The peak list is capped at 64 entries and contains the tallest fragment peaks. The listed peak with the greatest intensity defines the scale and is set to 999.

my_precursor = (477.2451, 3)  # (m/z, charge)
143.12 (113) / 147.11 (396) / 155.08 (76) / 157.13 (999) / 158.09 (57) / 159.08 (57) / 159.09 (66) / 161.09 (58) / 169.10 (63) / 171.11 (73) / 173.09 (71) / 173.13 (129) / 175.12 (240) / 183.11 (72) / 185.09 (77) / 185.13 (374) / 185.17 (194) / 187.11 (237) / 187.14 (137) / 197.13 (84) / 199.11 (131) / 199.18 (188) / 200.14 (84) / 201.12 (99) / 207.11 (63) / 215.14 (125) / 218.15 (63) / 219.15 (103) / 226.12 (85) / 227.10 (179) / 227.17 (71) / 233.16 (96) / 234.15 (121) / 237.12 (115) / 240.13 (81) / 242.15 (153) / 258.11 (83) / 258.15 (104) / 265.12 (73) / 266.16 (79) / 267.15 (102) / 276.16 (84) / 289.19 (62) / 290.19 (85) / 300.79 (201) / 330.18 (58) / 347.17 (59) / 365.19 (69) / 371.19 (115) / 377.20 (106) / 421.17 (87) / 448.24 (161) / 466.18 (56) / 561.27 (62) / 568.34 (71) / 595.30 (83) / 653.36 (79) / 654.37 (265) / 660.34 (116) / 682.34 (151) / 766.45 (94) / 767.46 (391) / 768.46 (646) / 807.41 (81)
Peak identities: 147.11 = y1 | 242.15 = b2 | 258.15 = y2-H2O | 276.16 = y2 | 371.19 = b3 | 377.20 = y3 | 448.24 = y4 | 595.30 = y5 | 682.34 = y6
ID: LQEYITSFATEK - 99%
Elemental formula: C65H100N14O22
Explained intensity: 15%
Cleavages seen: 8 of 11
Protein's organism: Rattus norvegicus
Measured neutral mass: 1428.713 Da
Order not shown by the fragments: L1-Q2, Y4-T6

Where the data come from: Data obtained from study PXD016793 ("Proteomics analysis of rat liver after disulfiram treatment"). Biological source: Rattus norvegicus. The sample: strain: Sprague-Dawley; material: liver; treatment: disulfiram; dose: 100 mg/kg body weight; medium: standard diet; time: 12 weeks. Digestion enzyme: trypsin. Fragmentation: HCD; instrument: Q Exactive.